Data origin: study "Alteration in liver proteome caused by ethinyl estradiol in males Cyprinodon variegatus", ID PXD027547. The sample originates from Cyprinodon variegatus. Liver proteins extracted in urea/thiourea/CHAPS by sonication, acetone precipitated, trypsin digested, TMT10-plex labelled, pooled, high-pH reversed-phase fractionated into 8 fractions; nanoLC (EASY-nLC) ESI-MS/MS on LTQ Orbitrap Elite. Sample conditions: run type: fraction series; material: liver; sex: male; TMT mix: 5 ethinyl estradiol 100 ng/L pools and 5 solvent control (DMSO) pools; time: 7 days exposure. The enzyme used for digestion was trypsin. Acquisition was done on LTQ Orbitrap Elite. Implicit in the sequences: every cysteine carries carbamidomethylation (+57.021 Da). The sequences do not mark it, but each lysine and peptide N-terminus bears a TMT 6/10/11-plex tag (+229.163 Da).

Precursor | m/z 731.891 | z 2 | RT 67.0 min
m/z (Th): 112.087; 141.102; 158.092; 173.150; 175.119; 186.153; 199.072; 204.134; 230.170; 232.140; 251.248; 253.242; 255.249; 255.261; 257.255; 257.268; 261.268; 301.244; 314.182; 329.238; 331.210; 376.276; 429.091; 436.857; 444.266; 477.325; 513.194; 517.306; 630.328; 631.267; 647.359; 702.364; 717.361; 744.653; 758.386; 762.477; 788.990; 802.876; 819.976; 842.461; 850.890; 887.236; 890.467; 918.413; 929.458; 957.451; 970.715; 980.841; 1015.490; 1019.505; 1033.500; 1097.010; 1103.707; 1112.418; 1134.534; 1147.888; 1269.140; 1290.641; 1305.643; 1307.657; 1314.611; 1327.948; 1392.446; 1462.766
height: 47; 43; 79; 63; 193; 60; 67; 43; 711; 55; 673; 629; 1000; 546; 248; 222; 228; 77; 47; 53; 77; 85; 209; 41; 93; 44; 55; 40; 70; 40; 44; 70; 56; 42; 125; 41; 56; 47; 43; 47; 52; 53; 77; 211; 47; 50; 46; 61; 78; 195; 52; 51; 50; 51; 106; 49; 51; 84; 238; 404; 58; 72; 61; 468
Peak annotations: imm(R-17) at 112.087, y1-17 at 158.092, y1 at 175.119, whole tag at 230.170, y2 at 232.140, a1 at 301.244, y3-17 at 314.182, b1 at 329.238, y3 at 331.210, b2 at 444.266, y5 at 517.306, b4 at 630.328, b5 at 758.386, y9 at 890.467, b8-18 at 1015.490, y10 at 1019.505, b8 at 1033.500, y11 at 1134.534, parent at 1462.766
Possible peptides:
1) VDEGQTSSVVGR: near certain, 99%
Molecular formula: C57[13C]4H104N17[15N]O23; Monoisotopic mass: 1461.7626 Da; Explained intensity: 29%; Backbone bonds with an ion: 10 of 11; Source protein: Chromosome 5 open reading frame 22 (A0A3Q2CBF8); Observed mass: 1461.767 Da; Order not shown by the fragments: T6-S7